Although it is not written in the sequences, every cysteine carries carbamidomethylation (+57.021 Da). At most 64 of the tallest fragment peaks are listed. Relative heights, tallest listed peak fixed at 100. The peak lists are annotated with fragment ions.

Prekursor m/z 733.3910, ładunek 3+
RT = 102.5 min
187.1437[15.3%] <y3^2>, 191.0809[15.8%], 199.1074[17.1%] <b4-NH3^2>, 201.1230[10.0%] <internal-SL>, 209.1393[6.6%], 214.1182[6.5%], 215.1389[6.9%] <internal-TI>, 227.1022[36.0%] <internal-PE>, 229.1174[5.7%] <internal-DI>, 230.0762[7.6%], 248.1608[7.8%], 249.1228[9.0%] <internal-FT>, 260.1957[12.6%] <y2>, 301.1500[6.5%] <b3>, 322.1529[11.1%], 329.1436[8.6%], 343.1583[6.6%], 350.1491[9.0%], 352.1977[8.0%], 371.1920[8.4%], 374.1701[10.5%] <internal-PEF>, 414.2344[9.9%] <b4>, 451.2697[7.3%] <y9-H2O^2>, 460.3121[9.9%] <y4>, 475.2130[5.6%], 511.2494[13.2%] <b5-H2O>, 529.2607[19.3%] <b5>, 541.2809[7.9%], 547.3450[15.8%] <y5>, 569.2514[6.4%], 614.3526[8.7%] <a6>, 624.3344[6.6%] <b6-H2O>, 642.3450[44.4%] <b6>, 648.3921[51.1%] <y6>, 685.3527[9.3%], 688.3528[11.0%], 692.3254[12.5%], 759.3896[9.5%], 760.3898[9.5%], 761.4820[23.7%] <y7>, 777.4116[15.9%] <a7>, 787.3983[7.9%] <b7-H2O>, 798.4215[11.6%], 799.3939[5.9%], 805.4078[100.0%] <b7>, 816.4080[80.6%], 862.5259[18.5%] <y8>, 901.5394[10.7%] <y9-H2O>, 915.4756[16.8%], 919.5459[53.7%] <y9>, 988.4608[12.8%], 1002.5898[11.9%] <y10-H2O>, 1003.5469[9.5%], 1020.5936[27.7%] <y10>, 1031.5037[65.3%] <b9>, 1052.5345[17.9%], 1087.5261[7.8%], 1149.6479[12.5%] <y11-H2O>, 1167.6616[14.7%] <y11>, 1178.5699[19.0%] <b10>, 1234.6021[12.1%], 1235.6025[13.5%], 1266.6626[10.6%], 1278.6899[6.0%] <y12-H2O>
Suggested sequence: KGDIDIYPEFTGTITSSLLK (prob. 0.99)
Elemental formula: C100H160N22O33
Calculated monoisotopic mass: 2197.1518 Da
Precursor error: -0.3 ppm
Matched intensity: 66%
Backbone bonds with an ion: 15 of 19
Species: Streptococcus mutans
Precursor neutral mass: 2197.151 Da
Stretches of unproven order: K1-D3, P8-E9, L19-K20
Probable second peptide in the scan: VNDLKDIFENSDYITIHVPLNDETK [z=4] - b2 = 214.1182, y2 = 248.1608, b3 = 329.1436, b6 = 685.3527, y7 = 816.4080, y8 = 915.4756, y9 = 1052.5345, y11 = 1266.6626

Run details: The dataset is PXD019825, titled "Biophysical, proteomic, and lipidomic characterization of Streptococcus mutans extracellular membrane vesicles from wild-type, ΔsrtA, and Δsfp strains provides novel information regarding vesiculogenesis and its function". The sample was taken from Streptococcus mutans serotype C. Sample conditions: material: cytoplasmic membrane; medium: Terleckyj defined medium; genotype: wild type. Digestion of the proteins employed trypsin. Instrument = Q Exactive HF.